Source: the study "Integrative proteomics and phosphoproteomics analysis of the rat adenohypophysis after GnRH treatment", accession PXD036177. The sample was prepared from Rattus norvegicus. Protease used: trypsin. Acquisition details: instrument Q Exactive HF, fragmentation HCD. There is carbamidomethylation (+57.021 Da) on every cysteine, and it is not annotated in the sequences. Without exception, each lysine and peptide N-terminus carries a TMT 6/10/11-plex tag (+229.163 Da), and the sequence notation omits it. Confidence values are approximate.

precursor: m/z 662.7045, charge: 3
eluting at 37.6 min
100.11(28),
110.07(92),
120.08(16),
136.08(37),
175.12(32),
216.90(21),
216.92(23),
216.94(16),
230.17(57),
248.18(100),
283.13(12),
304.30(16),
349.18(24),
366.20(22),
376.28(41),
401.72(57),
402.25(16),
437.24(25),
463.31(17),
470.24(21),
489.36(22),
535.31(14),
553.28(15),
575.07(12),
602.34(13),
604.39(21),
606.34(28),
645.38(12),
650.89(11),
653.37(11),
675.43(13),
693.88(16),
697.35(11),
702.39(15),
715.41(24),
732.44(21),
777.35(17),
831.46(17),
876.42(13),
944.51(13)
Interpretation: NSHEIETTLQDIK 99%
Theoretical neutral mass: 1985.0835 Da
Precursor mass error: +4.1 ppm
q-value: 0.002
Protein match: Spectrin alpha chain, erythrocytic 1 (Spta1, D4A678)
Position in protein: 1360-1372
Organism: Rattus norvegicus
Fragment ions: immonium H = 110.07, whole tag = 230.17, y1 = 376.28, b4^2+ = 349.18, y4-NH3 = 715.41, y2 = 489.36, y3 = 604.39, y4 = 732.44, b6^2+ = 470.24, y9^2+ = 645.38, b4 = 697.35